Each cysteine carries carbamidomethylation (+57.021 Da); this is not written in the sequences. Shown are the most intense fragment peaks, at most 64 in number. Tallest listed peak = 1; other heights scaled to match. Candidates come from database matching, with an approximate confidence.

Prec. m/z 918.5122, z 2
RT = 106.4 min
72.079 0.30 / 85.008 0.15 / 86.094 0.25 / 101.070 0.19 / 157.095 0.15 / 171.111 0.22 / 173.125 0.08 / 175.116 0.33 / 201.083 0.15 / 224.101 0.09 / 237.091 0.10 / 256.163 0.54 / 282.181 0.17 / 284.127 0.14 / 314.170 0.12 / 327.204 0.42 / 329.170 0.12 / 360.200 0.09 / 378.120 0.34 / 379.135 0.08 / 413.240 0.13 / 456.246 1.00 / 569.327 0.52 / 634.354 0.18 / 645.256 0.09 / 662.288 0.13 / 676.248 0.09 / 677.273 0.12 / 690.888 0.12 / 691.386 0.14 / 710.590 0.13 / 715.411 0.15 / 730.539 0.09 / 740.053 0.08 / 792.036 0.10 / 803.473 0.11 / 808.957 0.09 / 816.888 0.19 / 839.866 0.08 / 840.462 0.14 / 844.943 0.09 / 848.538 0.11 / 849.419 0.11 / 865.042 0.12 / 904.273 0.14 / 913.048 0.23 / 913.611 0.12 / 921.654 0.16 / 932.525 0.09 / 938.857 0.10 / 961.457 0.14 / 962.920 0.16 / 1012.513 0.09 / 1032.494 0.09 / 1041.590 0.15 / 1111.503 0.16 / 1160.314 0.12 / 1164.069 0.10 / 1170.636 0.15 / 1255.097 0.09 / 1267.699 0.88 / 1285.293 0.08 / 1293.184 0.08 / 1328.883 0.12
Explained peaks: y1 +R 175.116; y3 +NA 360.200; y6 +LLE 715.411; y10 1041.590; y11 +E 1170.636; y12 +P 1267.699; y12++ 634.354; y13++ +L 690.888; y16++ +VAE 840.462; b1 +(+43.01)-L 157.095; b2 +V 256.163; b3 +A 327.204; b4 +E 456.246; b5 +L 569.327; int. VA 171.111; int. AEL 314.170; immonium V 72.079; immonium L/I 86.094; y13++ 13C 691.386
Best candidate: (+43.01)-LVAELPEGGVLLLENAR
Match confidence: 0.90
Not ruled out: none found
Mods: carbamylation on the N-terminus | Calculated monoisotopic mass: 1835.0153 Da | Mass error: -2.9 ppm | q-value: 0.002 | Protein: Phosphoglycerate kinase (L484_003013, W9QWX1) | Position in protein: 106-122 | Neutral mass: 1835.010 Da | Stretches of unproven order: G8-L11, L12-E14, N15-A16

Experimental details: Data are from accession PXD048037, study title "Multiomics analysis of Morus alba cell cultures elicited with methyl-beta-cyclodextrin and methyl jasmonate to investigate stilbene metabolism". Source species: Morus alba. Experimental condition: material: suspension culture cells; extract: total protein, phenol extraction, tryptic digest. For digestion, trypsin was used. Instrument: 6550 iFunnel Q-TOF LC/MS (fragmentation by CID).